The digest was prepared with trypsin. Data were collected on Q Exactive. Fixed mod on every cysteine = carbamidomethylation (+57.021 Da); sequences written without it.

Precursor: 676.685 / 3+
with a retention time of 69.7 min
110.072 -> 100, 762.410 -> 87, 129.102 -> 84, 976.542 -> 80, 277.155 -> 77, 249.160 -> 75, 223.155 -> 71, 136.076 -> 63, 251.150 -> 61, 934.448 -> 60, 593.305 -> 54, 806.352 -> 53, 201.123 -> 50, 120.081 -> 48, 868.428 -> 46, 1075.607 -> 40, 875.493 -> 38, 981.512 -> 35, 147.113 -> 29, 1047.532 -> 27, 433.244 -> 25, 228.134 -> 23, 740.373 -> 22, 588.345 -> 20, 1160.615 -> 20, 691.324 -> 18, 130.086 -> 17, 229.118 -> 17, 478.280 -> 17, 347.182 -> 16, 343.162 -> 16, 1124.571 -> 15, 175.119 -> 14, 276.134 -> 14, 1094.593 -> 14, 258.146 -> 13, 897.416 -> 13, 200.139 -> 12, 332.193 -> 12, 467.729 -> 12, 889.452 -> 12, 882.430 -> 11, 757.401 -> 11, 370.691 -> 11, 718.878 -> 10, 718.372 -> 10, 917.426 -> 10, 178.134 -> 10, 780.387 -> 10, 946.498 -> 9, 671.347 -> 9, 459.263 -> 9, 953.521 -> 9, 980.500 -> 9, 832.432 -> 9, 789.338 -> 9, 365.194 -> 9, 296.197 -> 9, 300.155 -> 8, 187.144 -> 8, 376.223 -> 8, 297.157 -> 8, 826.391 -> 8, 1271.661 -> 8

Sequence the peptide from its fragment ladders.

In neutral form, the 3+ precursor at m/z 676.685 has a mass of 2027.033 Da.

y-ion series, C-terminus onward, starting at 19.018 (water plus a proton):
y1 147.113: +128.095 = K
y3 332.193: +185.080 = a gap that fits A + N, or G + Q (order open)
y4 433.244: +101.051 = T
y6 691.324: +258.080 = a mass that would fit E + E
y7 806.352: +115.028 = D
y8 934.448: +128.096 = K
y9 1047.532: +113.084 = L/I
y10 1160.615: +113.083 = L/I
Between the last y ion and the whole peptide (MH+): 867.43 = a gap of unknown composition

For the b series, read from the N-terminus and start from a proton (1.007):
b2 251.150: +250.143 = a gap that fits H + L/I (order open)
b3 365.194: +114.044 = N
b4 478.280: +113.086 = L/I
b5 593.305: +115.025 = D
b6 740.373: +147.068 = F
b7 868.428: +128.055 = Q
b8 981.512: +113.084 = L/I
b9 1094.593: +113.081 = L/I

Sequence with mass gaps: [250.143]NLDFQLLKD[258.080]T[185.080]K. L stands for leucine or isoleucine, which have the same mass.

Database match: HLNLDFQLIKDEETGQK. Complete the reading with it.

HL weighs 250.143, for the gap of 250.143.
EE weighs 258.085, for the gap of 258.080.
GQ weighs 185.080, for the gap of 185.080.
Whole peptide: calculated 2027.032 Da, measured 2027.033.

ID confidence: very strong, 99%
Annotated peaks:
immonium H 110.07
immonium F 120.08
y1-18 129.10
y1-17 130.09
y1 147.11
internal LN-28 200.14
internal LD-28 201.12
a2 223.16
internal LN 228.13
internal LD 229.12
b2 251.15
y2-17 258.15
internal FQ 276.13
b5^2+ 297.16
y3 332.19
internal NLD 343.16
b3-18 347.18
b3 365.19
b6^2+ 370.69
y4 433.24
y8^2+ 467.73
b4 478.28
b5 593.31
y6 691.32
y12^2+ 718.37
y12^2+ 13C 718.88
b6 740.37
y7 806.35
y14^2+ 832.43
b7 868.43
y15^2+ 889.45
y8-17 917.43
y8 934.45
a8 953.52
b8 981.51
y9 1047.53
b9 1094.59
y10 1160.62
y11-17 1271.66